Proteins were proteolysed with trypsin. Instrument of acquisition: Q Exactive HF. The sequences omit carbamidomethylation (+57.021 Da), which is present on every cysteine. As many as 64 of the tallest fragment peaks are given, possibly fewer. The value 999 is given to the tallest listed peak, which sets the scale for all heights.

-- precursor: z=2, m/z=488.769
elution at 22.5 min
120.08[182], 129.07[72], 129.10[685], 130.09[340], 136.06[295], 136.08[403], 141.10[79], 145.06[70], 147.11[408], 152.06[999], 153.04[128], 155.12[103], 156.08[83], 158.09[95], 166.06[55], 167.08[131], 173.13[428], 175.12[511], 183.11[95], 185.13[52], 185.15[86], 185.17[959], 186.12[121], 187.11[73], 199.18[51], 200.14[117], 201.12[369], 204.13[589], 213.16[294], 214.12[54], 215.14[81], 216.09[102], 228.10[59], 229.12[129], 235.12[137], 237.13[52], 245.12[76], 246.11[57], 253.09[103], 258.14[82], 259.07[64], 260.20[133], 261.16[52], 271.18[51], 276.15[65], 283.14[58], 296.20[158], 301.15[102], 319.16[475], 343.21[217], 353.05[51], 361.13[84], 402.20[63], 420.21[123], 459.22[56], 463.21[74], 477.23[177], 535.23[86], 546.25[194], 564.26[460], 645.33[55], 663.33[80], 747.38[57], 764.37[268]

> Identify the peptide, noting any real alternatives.
VITVSGTN[+0.9840]GK 99%

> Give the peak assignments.
147.11 is y1; 204.13 is y2; 319.16 is y3; 420.21 is y4; 477.23 is y5; 564.26 is y6; 663.33 is y7; 764.37 is y8; 213.16 is b2; 129.10 is y1-H2O; 130.09 is y1-NH3; 186.12 is y2-H2O; 187.11 is y2-NH3; 301.15 is y3-H2O; 402.20 is y4-H2O; 459.22 is y5-H2O; 546.25 is y6-H2O; 645.33 is y7-H2O; 296.20 is b3-H2O; 185.17 is a2; 228.10 is int(SGT-H2O); 246.11 is int(SGT); 361.13 is int(SGTN[+0.9840])

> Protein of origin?
Dihydrofolate synthase/folylpolyglutamate synthase (folC, B4EZF4, Proteus mirabilis), residues 52 to 61.